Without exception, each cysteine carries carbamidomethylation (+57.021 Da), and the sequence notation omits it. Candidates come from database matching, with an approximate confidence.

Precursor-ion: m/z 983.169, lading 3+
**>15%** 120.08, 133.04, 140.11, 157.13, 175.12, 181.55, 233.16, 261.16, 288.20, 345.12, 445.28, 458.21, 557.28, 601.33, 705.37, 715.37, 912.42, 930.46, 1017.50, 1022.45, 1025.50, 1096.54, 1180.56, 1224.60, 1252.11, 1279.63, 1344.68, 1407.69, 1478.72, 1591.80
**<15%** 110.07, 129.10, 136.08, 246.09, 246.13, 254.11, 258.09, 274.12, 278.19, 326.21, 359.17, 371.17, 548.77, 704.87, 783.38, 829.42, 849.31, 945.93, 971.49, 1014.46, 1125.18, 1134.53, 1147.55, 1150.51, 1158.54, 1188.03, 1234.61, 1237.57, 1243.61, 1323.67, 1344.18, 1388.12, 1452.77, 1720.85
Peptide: FIK[Propionyl]PLSNAYHELAQVYSTNNPSELR (confidence 0.90)
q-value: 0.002
Protein match: COP9 signalosome complex subunit 3 (COPS3, Q9UNS2)
Protein positions: 252-276
Order not shown by the fragments: F1-I2, P4-H10, P21-E23
Peak labels:
175.12: y1
288.20: y2
601.33: y5
715.37: y6
829.42: y7
930.46: y8
1017.50: y9
1180.56: y10
1279.63: y11
1407.69: y12
1478.72: y13
1591.80: y14
1720.85: y15
1252.11: y22++
1344.18: y23++
261.16: b2
445.28: b3
1243.61: y22-NH3++
233.16: a2
110.07: immonium H
120.08: immonium F
136.08: immonium Y
1344.68: y23++ isotope

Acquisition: The study covers Escherichia coli and Homo sapiens. Recorded for this sample: strain: A549; material: cells; treatment: no fixation; dose: 1 mM labeling reagent; time: 30 min labeling; medium: Ham's F-12K with 10% FBS. Peptides were produced with trypsin as the protease. Spectra from Orbitrap Eclipse, fragmentation method HCD.